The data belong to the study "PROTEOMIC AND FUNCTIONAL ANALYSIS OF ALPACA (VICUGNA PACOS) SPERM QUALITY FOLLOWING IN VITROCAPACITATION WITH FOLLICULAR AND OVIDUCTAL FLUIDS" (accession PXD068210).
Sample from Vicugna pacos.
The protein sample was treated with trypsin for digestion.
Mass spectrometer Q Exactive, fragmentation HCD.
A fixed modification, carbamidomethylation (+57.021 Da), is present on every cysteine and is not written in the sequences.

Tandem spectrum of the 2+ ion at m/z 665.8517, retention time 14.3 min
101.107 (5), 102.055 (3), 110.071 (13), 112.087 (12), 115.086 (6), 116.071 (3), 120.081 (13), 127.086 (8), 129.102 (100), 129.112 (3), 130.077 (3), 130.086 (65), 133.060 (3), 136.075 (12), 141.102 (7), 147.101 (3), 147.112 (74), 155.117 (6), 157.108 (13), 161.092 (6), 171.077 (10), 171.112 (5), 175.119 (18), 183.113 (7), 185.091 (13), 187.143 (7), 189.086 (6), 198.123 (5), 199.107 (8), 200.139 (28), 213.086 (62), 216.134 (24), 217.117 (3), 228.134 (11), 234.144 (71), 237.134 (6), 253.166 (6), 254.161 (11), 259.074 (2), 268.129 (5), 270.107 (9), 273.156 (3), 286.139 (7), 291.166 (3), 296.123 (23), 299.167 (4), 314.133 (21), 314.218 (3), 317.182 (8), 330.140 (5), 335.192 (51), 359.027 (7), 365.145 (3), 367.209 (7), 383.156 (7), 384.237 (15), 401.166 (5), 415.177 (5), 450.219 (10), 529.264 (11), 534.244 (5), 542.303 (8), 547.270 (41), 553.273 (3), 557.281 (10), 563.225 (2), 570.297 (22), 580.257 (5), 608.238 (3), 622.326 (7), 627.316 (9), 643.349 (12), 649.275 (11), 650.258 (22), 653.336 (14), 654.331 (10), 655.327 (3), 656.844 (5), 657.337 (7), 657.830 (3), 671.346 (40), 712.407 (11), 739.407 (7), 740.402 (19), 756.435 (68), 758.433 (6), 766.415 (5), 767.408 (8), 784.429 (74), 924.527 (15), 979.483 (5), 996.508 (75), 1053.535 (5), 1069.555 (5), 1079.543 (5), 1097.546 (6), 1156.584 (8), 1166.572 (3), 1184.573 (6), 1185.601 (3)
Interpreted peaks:
ion	m/z
imm K	101.107
imm E	102.055
imm R-NH3	112.087
y(1)-H2O	129.102
imm R	129.112
y(1)-NH3	130.086
y(1)	147.112
int(TS-CO)	161.092
int(TS-H2O)	171.077
int(PD-CO)	185.091
int(TS)	189.086
a(2)	200.139
int(PD)	213.086
y(2)-H2O	216.134
y(2)-NH3	217.117
b(2)	228.134
y(2)	234.144
int(PDT-H2O)	296.123
int(PDT)	314.133
y(3)-H2O	317.182
y(3)	335.192
b(3)-NH3	367.209
b(3)	384.237
int(PDTS)	401.166
y(4)	450.219
y(5)-H2O	529.264
a(5)	542.303
y(5)	547.270
b(5)-NH3	553.273
b(5)	570.297
a(6)	643.349
b(6)-H2O	653.336
parent-H2O²⁺	656.844
parent-NH3²⁺	657.337
b(6)	671.346
a(7)	756.435
b(7)-H2O	766.415
b(7)-NH3	767.408
b(7)	784.429
b(9)-NH3	979.483
b(9)	996.508
a(10)	1069.555
b(10)-H2O	1079.543
b(10)	1097.546
b(11)-H2O	1166.572
Peptide matches:
#1 NLRGETLPDTSK 99%
PTMs: none
Chemical formula: C55H95N17O21
Theoretical neutral mass: 1329.6888 Da
Mass error: +0.0 ppm
Explained intensity: 73%
Bond coverage: 9 of 11
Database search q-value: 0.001
From protein: Serotransferrin (LOC102544452, A0ABM5CQ71)
Position in protein: 348-359
Taxon: Vicugna pacos
Observed mass: 1329.689 Da
Stretches of unproven order: N1-L2, G4-E5